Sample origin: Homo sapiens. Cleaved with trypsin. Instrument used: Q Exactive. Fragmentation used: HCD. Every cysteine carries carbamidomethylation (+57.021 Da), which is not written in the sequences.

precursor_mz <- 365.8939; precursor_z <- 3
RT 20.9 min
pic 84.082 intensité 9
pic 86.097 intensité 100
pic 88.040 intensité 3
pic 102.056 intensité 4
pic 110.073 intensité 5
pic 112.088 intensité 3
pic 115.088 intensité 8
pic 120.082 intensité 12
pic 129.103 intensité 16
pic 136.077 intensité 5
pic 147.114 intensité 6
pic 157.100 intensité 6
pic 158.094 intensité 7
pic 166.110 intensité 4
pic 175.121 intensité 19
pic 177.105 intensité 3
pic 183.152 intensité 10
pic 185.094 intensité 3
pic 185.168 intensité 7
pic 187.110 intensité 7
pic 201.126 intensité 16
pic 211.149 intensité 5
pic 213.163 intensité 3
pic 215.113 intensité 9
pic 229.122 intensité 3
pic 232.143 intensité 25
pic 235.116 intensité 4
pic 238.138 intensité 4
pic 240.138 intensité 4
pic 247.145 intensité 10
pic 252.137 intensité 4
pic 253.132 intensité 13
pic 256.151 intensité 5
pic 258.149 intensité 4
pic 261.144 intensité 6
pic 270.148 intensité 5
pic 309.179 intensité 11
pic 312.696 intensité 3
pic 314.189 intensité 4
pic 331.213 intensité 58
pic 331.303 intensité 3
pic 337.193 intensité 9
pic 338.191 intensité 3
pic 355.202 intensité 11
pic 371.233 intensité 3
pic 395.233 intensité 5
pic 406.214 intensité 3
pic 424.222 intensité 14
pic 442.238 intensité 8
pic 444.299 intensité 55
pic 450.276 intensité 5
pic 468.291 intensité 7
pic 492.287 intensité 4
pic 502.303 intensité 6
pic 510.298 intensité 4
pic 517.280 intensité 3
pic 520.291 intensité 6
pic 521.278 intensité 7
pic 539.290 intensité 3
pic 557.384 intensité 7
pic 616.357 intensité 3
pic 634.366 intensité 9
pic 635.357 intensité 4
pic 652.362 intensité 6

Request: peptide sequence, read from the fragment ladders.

With a charge of 3+, the precursor at m/z 365.8939 amounts to 1094.660 Da as a neutral molecule.

y-ion series, C-terminus onward, starting at 19.018 (water plus a proton):
y1 175.121: +156.103 = R
y2 232.143: +57.022 = G
y3 331.213: +99.070 = V
y4 444.299: +113.086 = L/I
y5 557.384: +113.085 = L/I
Subtracting the last y ion from MH+: 538.28 = an open gap

Here is the b series, read from the N-terminus and starting from a proton (1.007):
b2 258.149: +257.142 = a gap (could be E + K, or R + T, in either order)
b3 355.202: +97.053 = P
b4 442.238: +87.036 = S
b5 539.290: +97.052 = P

These singly charged ions give only part of the sequence: (257.142 Da)PSPLLVGR. L is written for L/I.

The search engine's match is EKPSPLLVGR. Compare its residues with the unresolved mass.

257.142 Da is EK, whose residues add up to 257.138.
Its calculated mass is 1094.645 Da, and the precursor gives 1094.660.

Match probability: 99%
Peaks accounted for: {"84.082": "imm K-NH3", "86.097": "imm L/I", "102.056": "a1", "112.088": "imm R-NH3", "129.103": "internal VG-CO", "157.100": "internal VG", "158.094": "y1-NH3", "166.110": "y3²⁺", "175.121": "y1", "183.152": "internal PL-CO", "185.094": "internal PS", "185.168": "internal LV-CO", "211.149": "internal PL", "213.163": "internal LV", "232.143": "y2", "240.138": "b2-H2O", "258.149": "b2", "261.144": "b5-H2O²⁺", "270.148": "b5²⁺", "314.189": "y3-NH3", "331.213": "y3", "337.193": "b3-H2O", "355.202": "b3", "395.233": "internal PSPL", "424.222": "b4-H2O", "442.238": "b4", "444.299": "y4", "521.278": "b5-H2O", "539.290": "b5", "557.384": "y5", "634.366": "b6-H2O"}